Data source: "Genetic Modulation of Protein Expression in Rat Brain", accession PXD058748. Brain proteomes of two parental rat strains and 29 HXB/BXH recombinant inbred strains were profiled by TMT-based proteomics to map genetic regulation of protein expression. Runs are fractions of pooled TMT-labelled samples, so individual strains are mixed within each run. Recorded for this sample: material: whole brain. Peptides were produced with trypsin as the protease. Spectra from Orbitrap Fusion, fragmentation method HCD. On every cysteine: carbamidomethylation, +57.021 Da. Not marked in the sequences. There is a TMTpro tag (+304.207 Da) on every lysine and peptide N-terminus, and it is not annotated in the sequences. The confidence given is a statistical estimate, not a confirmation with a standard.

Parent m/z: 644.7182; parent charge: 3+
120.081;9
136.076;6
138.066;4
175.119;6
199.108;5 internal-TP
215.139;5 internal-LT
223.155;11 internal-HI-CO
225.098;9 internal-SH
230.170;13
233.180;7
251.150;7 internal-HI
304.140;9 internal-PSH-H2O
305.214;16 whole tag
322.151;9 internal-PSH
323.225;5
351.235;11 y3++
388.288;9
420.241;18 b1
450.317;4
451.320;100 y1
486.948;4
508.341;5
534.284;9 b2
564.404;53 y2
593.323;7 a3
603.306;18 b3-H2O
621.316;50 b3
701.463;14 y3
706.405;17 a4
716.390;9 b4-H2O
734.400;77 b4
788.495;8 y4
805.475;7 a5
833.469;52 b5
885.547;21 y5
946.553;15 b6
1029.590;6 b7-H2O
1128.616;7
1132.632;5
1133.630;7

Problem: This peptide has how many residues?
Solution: A total of 12 residues.

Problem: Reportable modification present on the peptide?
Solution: No, none.

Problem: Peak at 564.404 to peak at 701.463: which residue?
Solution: For a gap of 137.059, the match is histidine (H), with residue mass 137.059.

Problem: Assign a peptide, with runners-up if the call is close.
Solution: DNSLVLTPSHIK
Chance of being right: 0.99
Not ruled out: none close

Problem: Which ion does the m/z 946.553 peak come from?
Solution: The ion at m/z 946.553 is b6, corresponding to the first 6 residues (DNSLVL), charge 1+.